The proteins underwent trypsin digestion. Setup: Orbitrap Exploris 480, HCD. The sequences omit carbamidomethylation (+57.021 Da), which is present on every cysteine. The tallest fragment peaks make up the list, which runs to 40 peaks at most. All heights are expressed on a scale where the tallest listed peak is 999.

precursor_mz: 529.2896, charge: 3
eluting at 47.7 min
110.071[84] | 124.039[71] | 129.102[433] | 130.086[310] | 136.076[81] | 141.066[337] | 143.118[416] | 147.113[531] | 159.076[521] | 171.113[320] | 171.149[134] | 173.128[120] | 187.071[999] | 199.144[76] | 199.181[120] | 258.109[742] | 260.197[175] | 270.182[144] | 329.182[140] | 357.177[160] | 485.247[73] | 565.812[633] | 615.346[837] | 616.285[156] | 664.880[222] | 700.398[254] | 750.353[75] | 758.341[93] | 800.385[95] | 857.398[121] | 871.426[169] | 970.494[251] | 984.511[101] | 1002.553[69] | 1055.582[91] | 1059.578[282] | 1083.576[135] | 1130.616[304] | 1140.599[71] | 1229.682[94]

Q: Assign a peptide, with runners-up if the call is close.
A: GEAVVAGSAGREELIK
P(correct): 99%
Close rivals: none

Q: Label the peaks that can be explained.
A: 187.071 = b2, 615.346 = y12++, 258.109 = b3, 565.812 = y11++, 147.113 = y1, 159.076 = a2, 129.102 = y1-H2O, 143.118 = internal AV-CO, 171.113 = internal AV, 130.086 = y1-NH3, 1130.616 = y11, 1059.578 = y10, 700.398 = y14++, 664.880 = y13++, 260.197 = y2, 357.177 = b4, 270.182 = internal AVV, 329.182 = a4, 171.149 = internal VV-CO, 1229.682 = y12, 199.144 = internal VV, 1002.553 = y9

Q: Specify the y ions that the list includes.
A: y1, y2, y9, y10, y11, y12, y13 and y14.

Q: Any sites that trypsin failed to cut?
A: Yes: after R11 (1 in all).